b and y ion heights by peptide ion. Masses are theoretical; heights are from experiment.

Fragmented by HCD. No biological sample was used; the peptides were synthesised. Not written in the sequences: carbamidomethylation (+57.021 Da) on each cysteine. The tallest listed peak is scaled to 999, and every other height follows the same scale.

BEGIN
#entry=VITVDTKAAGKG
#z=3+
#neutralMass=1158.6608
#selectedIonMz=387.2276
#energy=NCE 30
Peak m/z, rel. int., label
204.134, 90, y2
213.160, 230, b2
261.156, 130, y3
266.166, 30, y6(2+)
314.207, 20, b3
316.690, 200, y7(2+)
332.193, 160, y4
374.203, 180, y8(2+)
403.230, 360, y5
423.738, 200, y9(2+)
474.261, 420, y10(2+)
530.803, 50, y11(2+)
531.325, 170, y6
632.373, 300, y7
747.400, 999, y8
846.468, 180, y9
947.516, 70, y10
END

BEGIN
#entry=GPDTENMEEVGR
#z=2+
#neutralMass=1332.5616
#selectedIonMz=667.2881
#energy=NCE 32
Peak m/z, rel. int., label
155.081, 280, b2
175.119, 120, y1
232.140, 320, y2
270.108, 500, b3
331.209, 250, y3
371.156, 160, b4
460.251, 290, y4
500.199, 90, b5
589.294, 500, y5
638.777, 120, y11(2+)
720.334, 480, y6
834.377, 999, y7
963.420, 619, y8
1064.468, 440, y9
1179.495, 380, y10
END

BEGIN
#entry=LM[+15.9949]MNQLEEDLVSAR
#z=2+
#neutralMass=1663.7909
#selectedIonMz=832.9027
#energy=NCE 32
Peak m/z, rel. int., label
175.119, 170, y1
246.156, 90, y2
261.127, 649, b2
333.188, 559, y3
392.167, 130, b3
432.257, 190, y4
506.210, 150, b4
545.341, 390, y5
634.269, 120, b5
660.367, 260, y6
747.353, 40, b6
789.410, 509, y7
918.453, 999, y8
1031.537, 839, y9
1159.595, 320, y10
1273.638, 519, y11
1404.679, 929, y12
END

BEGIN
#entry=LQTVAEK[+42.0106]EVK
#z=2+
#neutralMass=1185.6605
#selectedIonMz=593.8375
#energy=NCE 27
Peak m/z, rel. int., label
147.113, 40, y1
242.150, 420, b2
246.181, 30, y2
343.198, 100, b3
375.224, 20, y3
442.266, 20, b4
537.295, 30, y9(2+)
545.329, 60, y4
674.372, 90, y5
745.409, 340, y6
844.477, 230, y7
945.525, 999, y8
1073.584, 20, y9
END